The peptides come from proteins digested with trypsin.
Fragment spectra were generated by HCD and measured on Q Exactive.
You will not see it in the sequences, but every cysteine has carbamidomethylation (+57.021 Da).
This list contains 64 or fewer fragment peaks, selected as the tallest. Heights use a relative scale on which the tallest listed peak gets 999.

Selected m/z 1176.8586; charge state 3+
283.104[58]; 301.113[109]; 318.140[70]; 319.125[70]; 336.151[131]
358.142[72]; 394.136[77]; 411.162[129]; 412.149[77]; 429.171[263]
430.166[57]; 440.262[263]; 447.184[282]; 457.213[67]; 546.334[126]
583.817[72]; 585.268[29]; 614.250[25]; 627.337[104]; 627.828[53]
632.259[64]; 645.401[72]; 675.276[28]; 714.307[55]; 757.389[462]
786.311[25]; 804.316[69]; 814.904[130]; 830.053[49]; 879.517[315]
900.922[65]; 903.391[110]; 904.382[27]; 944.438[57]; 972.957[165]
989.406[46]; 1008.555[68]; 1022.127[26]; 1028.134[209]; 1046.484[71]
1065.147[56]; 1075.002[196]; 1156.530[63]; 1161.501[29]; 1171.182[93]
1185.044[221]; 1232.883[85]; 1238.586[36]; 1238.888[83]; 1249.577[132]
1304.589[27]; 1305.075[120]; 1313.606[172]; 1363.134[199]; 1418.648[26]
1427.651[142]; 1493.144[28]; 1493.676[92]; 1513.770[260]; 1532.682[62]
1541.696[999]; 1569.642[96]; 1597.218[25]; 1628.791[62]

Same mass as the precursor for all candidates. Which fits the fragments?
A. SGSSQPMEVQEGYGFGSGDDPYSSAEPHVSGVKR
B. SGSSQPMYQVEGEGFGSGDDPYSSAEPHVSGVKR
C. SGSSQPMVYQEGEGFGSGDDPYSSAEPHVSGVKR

Answer: A, SGSSQPMEVQEGYGFGSGDDPYSSAEPHVSGVKR.

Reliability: near certain
Fragment ions:
| m/z | ion |
|---|---|
| 1541.696 | y29++ |
| 757.389 | y14++ |
| 879.517 | y8 |
| 447.184 | b5 |
| 440.262 | y8++ |
| 429.171 | b5-H2O |
| 1513.770 | y14 |
| 1185.044 | y23++ |
| 1363.134 | y26++ |
| 1075.002 | y21++ |
| 1313.606 | y25++ |
| 972.957 | y19++ |
| 1427.651 | y27++ |
| 1249.577 | y24++ |
| 814.904 | y15++ |
| 546.334 | y5 |
| 1305.075 | y25-NH3++ |
| 903.391 | b9 |
| 301.113 | b4-H2O |
| 627.337 | y12++ |
| 1171.182 | precursor-NH3+++ |
| 583.817 | y11++ |
| 645.401 | y6 |
| 358.142 | int. PME |
| 1046.484 | y20++ |
| 319.125 | b4 |
| 804.316 | b8 |
| 1008.555 | y9 |
| 457.213 | int. PMEV |
| 900.922 | y17++ |
| 1156.530 | y22++ |
| 1532.682 | y29-H2O++ |
| 1628.791 | y15 |
| 944.438 | y18++ |
| 714.307 | int. PMEVQE |
| 585.268 | int. PMEVQ |
| 675.276 | b7 |
| 1304.589 | y25-H2O++ |
| 1418.648 | y27-H2O++ |
| 1597.218 | y30-NH3++ |
| 786.311 | b8-H2O |